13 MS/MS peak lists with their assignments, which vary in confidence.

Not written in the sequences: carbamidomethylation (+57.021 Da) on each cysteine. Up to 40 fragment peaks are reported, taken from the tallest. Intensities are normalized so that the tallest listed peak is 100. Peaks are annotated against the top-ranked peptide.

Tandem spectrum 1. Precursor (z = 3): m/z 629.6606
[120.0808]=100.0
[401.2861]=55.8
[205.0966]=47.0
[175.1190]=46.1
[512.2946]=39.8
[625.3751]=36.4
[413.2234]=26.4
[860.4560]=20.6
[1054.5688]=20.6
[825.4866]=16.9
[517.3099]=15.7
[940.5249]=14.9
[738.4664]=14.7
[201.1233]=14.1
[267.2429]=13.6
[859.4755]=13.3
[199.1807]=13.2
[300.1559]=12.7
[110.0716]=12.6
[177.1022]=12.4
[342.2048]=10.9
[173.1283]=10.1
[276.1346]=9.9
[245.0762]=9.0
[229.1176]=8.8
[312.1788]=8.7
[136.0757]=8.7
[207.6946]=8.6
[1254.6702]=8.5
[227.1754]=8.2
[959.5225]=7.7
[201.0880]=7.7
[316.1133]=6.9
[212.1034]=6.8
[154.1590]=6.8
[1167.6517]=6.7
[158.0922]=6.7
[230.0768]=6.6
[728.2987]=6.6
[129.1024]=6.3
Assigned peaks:
120.0808 Imm-F
205.0966 b2
175.1190 y1
512.2946 y4
625.3751 y5
413.2234 y3
1054.5688 y9
825.4866 y7
940.5249 y8
738.4664 y6
201.1233 internal-LS
199.1807 internal-LI-CO
110.0716 Imm-H
177.1022 a2
173.1283 internal-LS-CO
276.1346 b3
245.0762 internal-ED
229.1176 internal-DL
312.1788 y2
1254.6702 y11
227.1754 internal-LI
201.0880 internal-AE
316.1133 internal-AED
1167.6517 y10
158.0922 y1-NH3
230.0768 internal-ND
Proposed peptides:
1. FGAEDLSLNDSLIVTHR, probability 99%
Mods: none
Elemental formula: C82H131N23O28
Precursor mass error: +3.5 ppm
Observed mass: 1885.960 Da

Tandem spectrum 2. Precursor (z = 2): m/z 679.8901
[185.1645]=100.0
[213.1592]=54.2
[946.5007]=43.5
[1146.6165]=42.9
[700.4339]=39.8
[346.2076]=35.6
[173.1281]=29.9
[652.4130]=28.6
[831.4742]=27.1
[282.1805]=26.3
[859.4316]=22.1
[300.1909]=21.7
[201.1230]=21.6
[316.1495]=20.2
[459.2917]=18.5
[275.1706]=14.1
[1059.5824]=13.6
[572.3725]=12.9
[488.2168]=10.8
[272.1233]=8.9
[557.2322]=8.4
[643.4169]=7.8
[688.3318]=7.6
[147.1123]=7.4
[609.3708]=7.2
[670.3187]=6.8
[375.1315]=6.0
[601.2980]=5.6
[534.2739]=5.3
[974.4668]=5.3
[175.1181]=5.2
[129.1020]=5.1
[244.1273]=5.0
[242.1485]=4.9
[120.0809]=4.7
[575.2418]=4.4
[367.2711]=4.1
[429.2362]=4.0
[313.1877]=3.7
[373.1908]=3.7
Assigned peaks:
185.1645 a2
213.1592 b2
946.5007 y10
1146.6165 y12
700.4339 y8
346.2076 y4
831.4742 y9
282.1805 b3-H2O
300.1909 b3
201.1230 y2-NH3
316.1495 internal-SLD
459.2917 y5
275.1706 y3
1059.5824 y11
572.3725 y6
643.4169 y7
147.1123 y1
375.1315 internal-DMGA
129.1020 y1-H2O
242.1485 internal-GAL
429.2362 internal-LSLD
313.1877 internal-IAGA
373.1908 internal-MGAL
Proposed peptides:
1. VLSLDMGALIAGAK, probability 99%
Mods: none
Elemental formula: C60H107N15O18S
Precursor mass error: +1.3 ppm
Observed mass: 1357.766 Da

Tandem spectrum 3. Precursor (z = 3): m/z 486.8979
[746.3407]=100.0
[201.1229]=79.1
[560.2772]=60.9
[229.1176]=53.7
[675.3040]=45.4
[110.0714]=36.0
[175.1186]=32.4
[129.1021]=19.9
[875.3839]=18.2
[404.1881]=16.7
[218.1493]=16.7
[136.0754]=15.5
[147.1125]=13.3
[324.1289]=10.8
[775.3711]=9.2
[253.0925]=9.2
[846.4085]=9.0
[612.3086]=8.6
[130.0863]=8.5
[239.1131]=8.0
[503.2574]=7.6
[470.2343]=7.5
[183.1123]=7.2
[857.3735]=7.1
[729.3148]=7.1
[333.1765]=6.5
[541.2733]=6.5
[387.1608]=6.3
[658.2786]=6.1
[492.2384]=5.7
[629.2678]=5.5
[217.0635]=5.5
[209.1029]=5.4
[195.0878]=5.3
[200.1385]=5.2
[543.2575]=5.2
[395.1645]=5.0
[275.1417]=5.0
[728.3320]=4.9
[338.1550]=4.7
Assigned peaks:
201.1229 y2-NH3
110.0714 Imm-H
129.1021 y1-H2O
218.1493 y2
136.0754 Imm-Y
147.1125 y1
324.1289 internal-AHD
775.3711 y7
846.4085 y8
612.3086 y6
130.0863 y1-NH3
470.2343 y4
333.1765 y3
541.2733 y5
492.2384 y9(2+)
200.1385 y2-H2O
395.1645 internal-AAHD
Proposed peptides:
1. M(+15.99)NITHAYAAHDAK, probability 99%
Mods: oxidation on M1
Elemental formula: C62H95N19O20S
Precursor mass error: -0.2 ppm
Observed mass: 1457.672 Da

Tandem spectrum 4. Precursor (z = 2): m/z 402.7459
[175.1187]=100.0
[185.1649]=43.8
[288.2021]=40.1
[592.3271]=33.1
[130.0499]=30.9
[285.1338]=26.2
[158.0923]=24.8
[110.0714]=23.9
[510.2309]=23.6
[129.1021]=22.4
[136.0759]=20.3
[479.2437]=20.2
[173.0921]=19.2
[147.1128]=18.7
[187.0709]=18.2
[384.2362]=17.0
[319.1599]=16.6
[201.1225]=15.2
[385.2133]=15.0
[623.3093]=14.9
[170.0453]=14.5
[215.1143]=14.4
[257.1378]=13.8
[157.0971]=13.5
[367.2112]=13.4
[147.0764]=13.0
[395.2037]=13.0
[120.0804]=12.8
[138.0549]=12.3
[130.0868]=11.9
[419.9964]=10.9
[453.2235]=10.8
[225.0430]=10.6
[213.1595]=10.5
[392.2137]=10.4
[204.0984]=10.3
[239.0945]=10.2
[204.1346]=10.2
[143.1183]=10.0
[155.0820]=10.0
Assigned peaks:
185.1649 a2
592.3271 y6
129.1021 y1-H2O
479.2437 y5
147.1128 y1
130.0868 y1-NH3
213.1595 b2
392.2137 y4
Proposed peptides:
1. VIISTGSK, probability 98%
Mods: none
Elemental formula: C35H65N9O12
Precursor mass error: +2.5 ppm
Observed mass: 803.477 Da

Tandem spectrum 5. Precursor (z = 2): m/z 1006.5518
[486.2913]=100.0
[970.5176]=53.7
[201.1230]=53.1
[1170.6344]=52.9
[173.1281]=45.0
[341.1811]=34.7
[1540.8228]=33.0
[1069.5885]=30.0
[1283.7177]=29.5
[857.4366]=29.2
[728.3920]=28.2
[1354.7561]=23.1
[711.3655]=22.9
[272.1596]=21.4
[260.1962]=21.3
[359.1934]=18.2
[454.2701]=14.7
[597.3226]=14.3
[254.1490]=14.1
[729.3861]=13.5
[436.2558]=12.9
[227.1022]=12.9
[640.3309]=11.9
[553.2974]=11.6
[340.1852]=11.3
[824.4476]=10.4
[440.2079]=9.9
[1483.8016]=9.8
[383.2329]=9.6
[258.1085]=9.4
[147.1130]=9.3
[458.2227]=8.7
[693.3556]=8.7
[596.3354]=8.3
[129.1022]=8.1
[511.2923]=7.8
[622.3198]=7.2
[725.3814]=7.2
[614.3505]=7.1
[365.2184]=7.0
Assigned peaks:
486.2913 y4
970.5176 y8
201.1230 b2
1170.6344 y10
173.1281 a2
341.1811 b4-H2O
1540.8228 y14
1069.5885 y9
1283.7177 y11
857.4366 y7
728.3920 y6
1354.7561 y12
711.3655 b8-H2O
272.1596 b3
260.1962 y2
359.1934 b4
454.2701 b5-H2O
597.3226 y5-NH3
254.1490 b3-H2O
227.1022 internal-PE
640.3309 b7-H2O
340.1852 internal-PEL
824.4476 b9-H2O
1483.8016 y13
258.1085 internal-GEA
147.1130 y1
596.3354 y5-H2O
129.1022 y1-H2O
511.2923 b6-H2O
614.3505 y5
Proposed peptides:
1. TVASLGEALTVLENQPELK, probability 99%
Mods: none
Elemental formula: C88H150N22O31
Precursor mass error: +2.6 ppm
Observed mass: 2011.089 Da

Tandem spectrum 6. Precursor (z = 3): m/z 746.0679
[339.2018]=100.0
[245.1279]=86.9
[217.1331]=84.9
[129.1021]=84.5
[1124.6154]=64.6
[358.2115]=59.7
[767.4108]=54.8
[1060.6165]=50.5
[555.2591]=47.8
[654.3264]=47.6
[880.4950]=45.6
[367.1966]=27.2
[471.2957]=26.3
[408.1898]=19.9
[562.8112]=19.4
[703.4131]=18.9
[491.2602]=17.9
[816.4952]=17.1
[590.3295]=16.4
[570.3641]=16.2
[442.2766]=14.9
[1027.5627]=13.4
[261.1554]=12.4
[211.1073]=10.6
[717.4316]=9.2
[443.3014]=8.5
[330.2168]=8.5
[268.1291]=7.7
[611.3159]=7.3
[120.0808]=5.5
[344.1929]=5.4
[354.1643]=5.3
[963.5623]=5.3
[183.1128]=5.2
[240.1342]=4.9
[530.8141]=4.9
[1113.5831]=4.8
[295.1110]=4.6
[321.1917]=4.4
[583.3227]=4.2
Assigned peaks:
442.2766 y4
354.1643 b3
1113.5831 y10
Proposed peptides:
1. (-17.03)-QELLSTLQNLSNDELLPVAR, probability 60%
2. another sequence or form, probability 40%
Observed mass: 2235.182 Da

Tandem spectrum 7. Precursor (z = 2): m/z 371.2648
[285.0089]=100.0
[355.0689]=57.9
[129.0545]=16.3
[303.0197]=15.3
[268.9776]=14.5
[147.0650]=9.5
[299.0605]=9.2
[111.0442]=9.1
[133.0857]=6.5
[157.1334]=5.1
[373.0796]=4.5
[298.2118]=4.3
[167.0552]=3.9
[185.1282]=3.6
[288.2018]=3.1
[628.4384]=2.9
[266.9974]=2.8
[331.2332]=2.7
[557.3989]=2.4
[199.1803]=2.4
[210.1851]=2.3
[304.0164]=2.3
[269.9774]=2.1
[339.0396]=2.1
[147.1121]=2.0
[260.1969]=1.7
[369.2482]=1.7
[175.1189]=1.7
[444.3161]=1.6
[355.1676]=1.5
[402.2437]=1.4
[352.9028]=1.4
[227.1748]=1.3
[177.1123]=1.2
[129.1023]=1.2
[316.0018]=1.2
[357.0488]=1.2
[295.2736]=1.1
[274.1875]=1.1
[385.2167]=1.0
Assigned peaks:
157.1334 a2
298.2118 b3
185.1282 b2
628.4384 y6
331.2332 y3
557.3989 y5
147.1121 y1
260.1969 y2
444.3161 y4
129.1023 y1-H2O
Proposed peptides:
1. LALIALK, probability 85%
2. another sequence or form, probability 15%
Mods: none
Elemental formula: C36H68N8O8
Precursor mass error: -1.3 ppm
Observed mass: 740.515 Da

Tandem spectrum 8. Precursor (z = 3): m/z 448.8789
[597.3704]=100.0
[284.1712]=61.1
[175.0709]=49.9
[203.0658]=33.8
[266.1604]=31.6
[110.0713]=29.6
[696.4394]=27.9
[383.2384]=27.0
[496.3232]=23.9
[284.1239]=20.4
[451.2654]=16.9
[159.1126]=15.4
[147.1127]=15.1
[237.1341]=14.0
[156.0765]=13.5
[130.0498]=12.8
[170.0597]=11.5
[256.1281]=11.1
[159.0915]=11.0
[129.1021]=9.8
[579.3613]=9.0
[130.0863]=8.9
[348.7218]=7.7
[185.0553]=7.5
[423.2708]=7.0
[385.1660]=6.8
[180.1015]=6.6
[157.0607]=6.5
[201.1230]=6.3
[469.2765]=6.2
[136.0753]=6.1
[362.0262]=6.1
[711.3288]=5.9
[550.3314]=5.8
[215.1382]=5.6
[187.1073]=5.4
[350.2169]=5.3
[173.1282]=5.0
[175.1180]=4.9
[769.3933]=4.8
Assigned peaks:
110.0713 Imm-H
175.1180 y1
769.3933 y7
Proposed peptides:
1. LM(+15.99)DEAGTAHLDR, probability 60%
2. another sequence or form, probability 40%
Observed mass: 1343.615 Da

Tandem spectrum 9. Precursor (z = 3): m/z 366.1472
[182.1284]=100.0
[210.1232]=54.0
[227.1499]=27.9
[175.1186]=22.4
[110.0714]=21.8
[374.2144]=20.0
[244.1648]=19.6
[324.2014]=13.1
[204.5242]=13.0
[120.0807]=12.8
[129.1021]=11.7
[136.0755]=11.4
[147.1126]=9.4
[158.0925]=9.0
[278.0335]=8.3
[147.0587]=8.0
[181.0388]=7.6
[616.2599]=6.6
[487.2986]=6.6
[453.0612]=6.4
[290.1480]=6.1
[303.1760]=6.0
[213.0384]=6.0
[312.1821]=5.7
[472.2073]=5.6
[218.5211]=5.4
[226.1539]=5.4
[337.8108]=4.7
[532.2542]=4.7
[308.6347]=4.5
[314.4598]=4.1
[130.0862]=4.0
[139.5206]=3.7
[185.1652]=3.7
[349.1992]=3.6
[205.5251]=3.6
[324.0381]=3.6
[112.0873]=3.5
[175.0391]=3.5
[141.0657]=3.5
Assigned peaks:
175.1186 y1
110.0714 Imm-H
120.0807 Imm-F
158.0925 y1-NH3
616.2599 y5
472.2073 y3
308.6347 y5(2+)
112.0873 Imm-R-NH3
141.0657 b2-CH4SO
Proposed peptides:
1. M(+15.99)GEFGSCHR, probability 99%
Mods: oxidation on M1
Elemental formula: C43H65N15O15S2
Precursor mass error: -2.6 ppm
Observed mass: 1095.420 Da

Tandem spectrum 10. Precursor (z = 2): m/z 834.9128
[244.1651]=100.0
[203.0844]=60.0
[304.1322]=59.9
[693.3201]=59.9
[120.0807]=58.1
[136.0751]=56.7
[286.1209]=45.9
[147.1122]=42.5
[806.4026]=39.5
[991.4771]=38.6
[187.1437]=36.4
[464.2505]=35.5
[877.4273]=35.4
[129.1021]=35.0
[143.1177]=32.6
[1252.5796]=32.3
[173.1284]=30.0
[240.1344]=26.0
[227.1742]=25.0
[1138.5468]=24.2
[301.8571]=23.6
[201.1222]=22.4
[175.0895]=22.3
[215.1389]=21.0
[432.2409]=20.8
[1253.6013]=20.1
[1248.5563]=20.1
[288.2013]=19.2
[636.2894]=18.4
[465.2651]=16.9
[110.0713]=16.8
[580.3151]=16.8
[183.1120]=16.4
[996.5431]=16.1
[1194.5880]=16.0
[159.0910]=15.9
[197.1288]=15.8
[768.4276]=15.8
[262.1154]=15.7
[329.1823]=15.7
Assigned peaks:
244.1651 y2
203.0844 b2
304.1322 b3
693.3201 y7
120.0807 Imm-F
136.0751 Imm-Y
286.1209 b3-H2O
147.1122 y1
806.4026 y8
991.4771 y10
187.1437 internal-TL-CO
464.2505 y4
877.4273 y9
129.1021 y1-H2O
1252.5796 y12
1138.5468 y11
175.0895 a2
215.1389 internal-TL
636.2894 y6
197.1288 internal-TL-H2O
262.1154 internal-NF
329.1823 internal-TLN
Proposed peptides:
1. MATLNFNALGGDGYPK, probability 90%
Mods: none
Elemental formula: C74H113N19O23S
Precursor mass error: +8.0 ppm
Observed mass: 1667.811 Da

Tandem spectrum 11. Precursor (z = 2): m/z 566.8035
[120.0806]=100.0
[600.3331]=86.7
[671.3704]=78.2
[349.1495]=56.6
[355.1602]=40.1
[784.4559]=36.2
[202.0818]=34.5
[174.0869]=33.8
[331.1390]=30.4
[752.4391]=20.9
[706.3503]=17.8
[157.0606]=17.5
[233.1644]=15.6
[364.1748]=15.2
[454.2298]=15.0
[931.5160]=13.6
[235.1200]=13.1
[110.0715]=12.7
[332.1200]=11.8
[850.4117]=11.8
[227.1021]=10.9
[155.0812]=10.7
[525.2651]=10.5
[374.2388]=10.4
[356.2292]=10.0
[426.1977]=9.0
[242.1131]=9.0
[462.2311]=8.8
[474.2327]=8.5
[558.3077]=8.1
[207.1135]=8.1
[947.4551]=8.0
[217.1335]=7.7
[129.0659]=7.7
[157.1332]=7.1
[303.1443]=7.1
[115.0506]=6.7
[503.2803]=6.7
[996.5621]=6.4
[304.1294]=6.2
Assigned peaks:
120.0806 Imm-F
600.3331 y5
671.3704 y6
349.1495 b3
355.1602 internal-PEQ
784.4559 y7
202.0818 b2
174.0869 a2
331.1390 b3-H2O
454.2298 internal-PEQV
931.5160 y8
332.1200 b3-NH3
227.1021 internal-PE
374.2388 y3
356.2292 y3-H2O
426.1977 internal-APEQ
462.2311 b4
503.2803 y4
Proposed peptides:
1. NSFIAPEQVK, probability 99%
Mods: none
Elemental formula: C51H81N13O16
Precursor mass error: +0.0 ppm
Observed mass: 1131.592 Da

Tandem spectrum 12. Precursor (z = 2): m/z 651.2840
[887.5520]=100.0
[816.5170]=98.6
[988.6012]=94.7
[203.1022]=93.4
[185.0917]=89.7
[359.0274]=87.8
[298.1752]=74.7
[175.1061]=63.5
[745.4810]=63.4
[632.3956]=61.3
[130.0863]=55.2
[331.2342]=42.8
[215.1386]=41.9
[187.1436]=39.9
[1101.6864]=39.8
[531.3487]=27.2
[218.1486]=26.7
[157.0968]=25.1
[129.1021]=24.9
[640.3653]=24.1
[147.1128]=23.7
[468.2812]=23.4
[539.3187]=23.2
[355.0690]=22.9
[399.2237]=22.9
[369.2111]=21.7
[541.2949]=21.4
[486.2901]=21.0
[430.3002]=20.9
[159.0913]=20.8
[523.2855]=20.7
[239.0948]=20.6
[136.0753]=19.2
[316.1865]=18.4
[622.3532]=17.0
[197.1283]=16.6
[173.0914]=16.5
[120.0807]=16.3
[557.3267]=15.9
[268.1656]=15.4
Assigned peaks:
159.0913 Imm-W
120.0807 Imm-F
Proposed peptides:
1. WELEDFCFR, probability 60%
2. another sequence or form, probability 40%
Observed mass: 1300.553 Da

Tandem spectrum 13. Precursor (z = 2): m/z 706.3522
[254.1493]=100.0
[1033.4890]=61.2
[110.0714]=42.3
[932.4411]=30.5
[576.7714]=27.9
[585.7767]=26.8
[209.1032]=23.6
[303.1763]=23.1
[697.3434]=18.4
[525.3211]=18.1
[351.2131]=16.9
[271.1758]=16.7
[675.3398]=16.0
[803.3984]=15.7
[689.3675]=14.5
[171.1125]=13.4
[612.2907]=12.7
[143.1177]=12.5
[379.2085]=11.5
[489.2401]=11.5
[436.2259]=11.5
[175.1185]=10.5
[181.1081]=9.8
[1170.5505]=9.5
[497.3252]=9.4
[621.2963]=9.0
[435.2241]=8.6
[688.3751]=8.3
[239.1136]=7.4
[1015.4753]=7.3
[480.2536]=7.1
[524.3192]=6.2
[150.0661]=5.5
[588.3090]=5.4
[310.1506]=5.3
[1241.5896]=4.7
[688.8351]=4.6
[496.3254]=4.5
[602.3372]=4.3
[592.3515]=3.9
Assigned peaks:
1033.4890 y9
110.0714 Imm-H
932.4411 y8
576.7714 y10-H2O(2+)
585.7767 y10(2+)
209.1032 internal-AH
303.1763 y2
697.3434 prec-H2O(2+)
351.2131 a4
675.3398 y6
803.3984 y7
171.1125 b2
612.2907 y11-H2O(2+)
143.1177 a2
379.2085 b4
489.2401 y4
175.1185 y1
181.1081 internal-AH-CO
1170.5505 y10
621.2963 y11(2+)
239.1136 internal-HT
1015.4753 y9-H2O
480.2536 b5
588.3090 y5
310.1506 internal-AHT
1241.5896 y11
Proposed peptides:
1. GIAHTEQSVGEQR, probability 99%
Mods: none
Elemental formula: C57H94N20O22
Precursor mass error: +3.3 ppm
Observed mass: 1410.690 Da

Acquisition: Protease used: trypsin. Mass spectrometer: Q Exactive. Fragmentation method: HCD.